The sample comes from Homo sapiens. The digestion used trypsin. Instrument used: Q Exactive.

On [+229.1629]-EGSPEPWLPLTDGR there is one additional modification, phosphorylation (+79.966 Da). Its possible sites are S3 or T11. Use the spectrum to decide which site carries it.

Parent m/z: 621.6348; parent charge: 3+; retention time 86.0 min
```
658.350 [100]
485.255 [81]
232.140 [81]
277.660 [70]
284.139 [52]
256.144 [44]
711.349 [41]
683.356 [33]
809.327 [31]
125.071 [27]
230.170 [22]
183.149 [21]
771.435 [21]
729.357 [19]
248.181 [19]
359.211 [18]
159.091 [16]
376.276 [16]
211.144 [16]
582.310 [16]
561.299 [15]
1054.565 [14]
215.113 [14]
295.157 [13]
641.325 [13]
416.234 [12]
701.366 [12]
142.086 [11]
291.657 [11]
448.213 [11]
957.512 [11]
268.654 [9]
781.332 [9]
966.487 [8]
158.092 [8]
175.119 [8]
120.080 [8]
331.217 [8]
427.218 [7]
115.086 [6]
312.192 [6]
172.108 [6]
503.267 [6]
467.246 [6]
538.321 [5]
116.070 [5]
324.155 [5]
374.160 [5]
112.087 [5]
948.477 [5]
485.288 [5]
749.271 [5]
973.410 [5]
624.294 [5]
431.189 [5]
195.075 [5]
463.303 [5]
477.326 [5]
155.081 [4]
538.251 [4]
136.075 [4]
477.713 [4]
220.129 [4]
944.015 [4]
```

The residue carrying it is S3: [+229.1629]-EGS[+79.9663]PEPWLPLTDGR. Modification at S3 explains y6+ at 658.350, y7+ at 771.435 and b5+ at 809.327; modification at T11 does not.

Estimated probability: 99%
Peaks accounted for:
m/z 112.087: Imm-R-NH3
m/z 158.092: y1-NH3+
m/z 159.091: Imm-W
m/z 175.119: y1+
m/z 183.149: int. LP-CO
m/z 211.144: int. LP
m/z 215.113: y2-NH3+
m/z 230.170: tag ion
m/z 232.140: y2+
m/z 256.144: int. PW-CO
m/z 284.139: int. PW
m/z 312.192: int. PLT
m/z 324.155: int. PEP
m/z 331.217: a1+
m/z 359.211: b1+
m/z 416.234: b2+
m/z 427.218: int. PLTD
m/z 431.189: y4-NH3+
m/z 448.213: y4+
m/z 485.255: b3-H3PO4+
m/z 561.299: y5+
m/z 582.310: b4-H3PO4+
m/z 641.325: y6-NH3+
m/z 658.350: y6+
m/z 711.349: b5-H3PO4+
m/z 771.435: y7+
m/z 781.332: a5+
m/z 809.327: b5+
m/z 957.512: y8+
m/z 1054.565: y9+